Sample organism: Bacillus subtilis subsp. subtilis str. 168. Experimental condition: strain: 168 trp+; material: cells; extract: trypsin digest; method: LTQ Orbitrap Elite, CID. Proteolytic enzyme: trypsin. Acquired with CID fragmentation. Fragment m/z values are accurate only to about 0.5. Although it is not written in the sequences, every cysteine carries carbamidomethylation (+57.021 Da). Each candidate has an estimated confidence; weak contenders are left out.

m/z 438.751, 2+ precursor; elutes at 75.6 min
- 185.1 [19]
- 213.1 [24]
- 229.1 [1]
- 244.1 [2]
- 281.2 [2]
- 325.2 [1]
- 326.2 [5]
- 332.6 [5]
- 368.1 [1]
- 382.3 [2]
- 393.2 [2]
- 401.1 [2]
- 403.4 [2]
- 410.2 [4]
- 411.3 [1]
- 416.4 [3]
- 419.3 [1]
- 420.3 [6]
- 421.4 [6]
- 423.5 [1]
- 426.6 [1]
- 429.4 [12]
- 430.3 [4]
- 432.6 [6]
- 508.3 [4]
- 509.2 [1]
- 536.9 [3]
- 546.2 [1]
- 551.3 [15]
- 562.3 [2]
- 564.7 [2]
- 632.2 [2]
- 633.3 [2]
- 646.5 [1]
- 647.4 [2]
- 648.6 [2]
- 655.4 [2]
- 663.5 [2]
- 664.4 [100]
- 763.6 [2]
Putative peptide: LVIDFNR
Probability correct: 90%
Elemental formula: C40H65N11O11
Calculated mass: 875.4865 Da
Matched intensity: 71%
Bonds covered: 3 of 6
Protein: Uncharacterized membrane protein YuiD (yuiD, O32107)
Identified fragments: 551.3 y4, 664.4 y5, 332.6 y5²⁺, 382.3 y6²⁺, 213.1 b2, 326.2 b3, 185.1 a2, 429.4 precursor-H2O²⁺